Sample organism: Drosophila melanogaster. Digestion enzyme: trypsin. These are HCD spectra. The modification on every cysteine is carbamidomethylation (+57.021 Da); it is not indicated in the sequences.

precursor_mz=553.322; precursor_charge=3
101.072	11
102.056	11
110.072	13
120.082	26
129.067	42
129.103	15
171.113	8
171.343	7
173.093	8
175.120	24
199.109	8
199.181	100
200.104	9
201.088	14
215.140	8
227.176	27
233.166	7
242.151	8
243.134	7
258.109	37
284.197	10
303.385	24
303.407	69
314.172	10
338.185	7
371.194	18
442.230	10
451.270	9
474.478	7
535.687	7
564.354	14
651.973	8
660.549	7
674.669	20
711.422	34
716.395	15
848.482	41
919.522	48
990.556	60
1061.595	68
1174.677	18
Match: ILGAELAAAHFILYR [0.99]
Mods: none
Calculated monoisotopic mass: 1656.9352 Da
Matched intensity: 78%
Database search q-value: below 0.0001
Protein's organism: Drosophila melanogaster
Observed mass: 1656.944 Da
Order not shown by the fragments: A4-E5
Matched peaks:
- int GA-CO, 101.072
- imm. E, 102.056
- imm. H, 110.072
- imm. F, 120.082
- int GA, 129.067
- int LG, 171.113
- int AE-CO, 173.093
- y1, 175.120
- a2, 199.181
- int AE, 201.088
- int EL-CO, 215.140
- b2, 227.176
- int LGA, 242.151
- int EL, 243.134
- int GAE, 258.109
- b3, 284.197
- int AEL, 314.172
- y2, 338.185
- int LGAE, 371.194
- y3, 451.270
- y4, 564.354
- y5, 711.422
- y13²⁺, 716.395
- y6, 848.482
- y7, 919.522
- y8, 990.556
- y9, 1061.595
- y10, 1174.677